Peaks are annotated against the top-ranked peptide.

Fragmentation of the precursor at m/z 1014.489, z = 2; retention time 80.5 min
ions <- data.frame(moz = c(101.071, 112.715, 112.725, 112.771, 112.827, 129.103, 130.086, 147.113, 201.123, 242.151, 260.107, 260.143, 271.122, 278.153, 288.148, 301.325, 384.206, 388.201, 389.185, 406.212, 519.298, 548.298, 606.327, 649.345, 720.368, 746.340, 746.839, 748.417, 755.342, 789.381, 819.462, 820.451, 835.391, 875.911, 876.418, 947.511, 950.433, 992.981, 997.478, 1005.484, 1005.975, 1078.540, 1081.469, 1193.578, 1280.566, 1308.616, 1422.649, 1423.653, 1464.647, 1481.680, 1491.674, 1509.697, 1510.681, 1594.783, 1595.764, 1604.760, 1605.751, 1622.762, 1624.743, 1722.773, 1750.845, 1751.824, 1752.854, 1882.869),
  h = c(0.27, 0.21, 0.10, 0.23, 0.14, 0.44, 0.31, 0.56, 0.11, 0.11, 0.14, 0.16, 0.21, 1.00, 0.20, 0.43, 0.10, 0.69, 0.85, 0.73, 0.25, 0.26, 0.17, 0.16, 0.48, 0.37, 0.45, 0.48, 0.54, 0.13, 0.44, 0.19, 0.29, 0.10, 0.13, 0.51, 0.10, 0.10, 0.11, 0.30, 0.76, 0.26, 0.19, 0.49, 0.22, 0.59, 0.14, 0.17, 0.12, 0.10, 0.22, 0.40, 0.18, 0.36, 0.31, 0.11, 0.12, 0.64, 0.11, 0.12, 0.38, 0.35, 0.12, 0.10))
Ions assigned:
mz,ion
278.153,y2
389.185,y3-NH3
1005.975,p-NH3++
406.212,y3
388.201,y3-H2O
1622.762,b14
1308.616,b11
147.113,y1
755.342,b13++
947.511,b8
1193.578,b10
748.417,b6
720.368,y6
746.839,b13-NH3++
129.103,y1-H2O
819.462,b7
1509.697,b13
1750.845,b15
746.340,b13-H2O++
130.086,y1-NH3
1005.484,p-H2O++
835.391,y7
101.071,imm(Q)
1078.540,b9
548.298,b4
519.298,y4
1280.566,y11
1491.674,b13-H2O
271.122,b2-NH3
288.148,b2
1081.469,y9
1423.653,b12 13C
606.327,y5
649.345,b5
260.143,y2-H2O
260.107,int. QM
1422.649,b12
876.418,b15++ 13C
1605.751,b14-NH3
1604.760,b14-H2O
242.151,int. IQ
201.123,int. TV
950.433,y8
384.206,b3-NH3
875.911,b15++
1481.680,a13
Match: MRIFTVAQMDDNSIQMK (confidence 99%)
Formula: C85H142N24O27S3
Monoisotopic mass: 2026.9638 Da
Intensity explained: 82%
Bond coverage: 14 of 16
Precursor neutral mass: 2026.963 Da
Residues whose order the peaks leave open: M1-R2, I3-F4

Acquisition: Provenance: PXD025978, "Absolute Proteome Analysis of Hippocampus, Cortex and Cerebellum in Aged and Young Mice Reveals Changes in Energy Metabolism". Sample: Mus musculus. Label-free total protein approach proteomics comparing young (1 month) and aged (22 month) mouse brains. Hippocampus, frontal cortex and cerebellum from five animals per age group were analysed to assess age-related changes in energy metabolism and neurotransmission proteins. The enzyme used for digestion was trypsin. The measurements used Q Exactive HF as the mass spectrometer and HCD for fragmentation.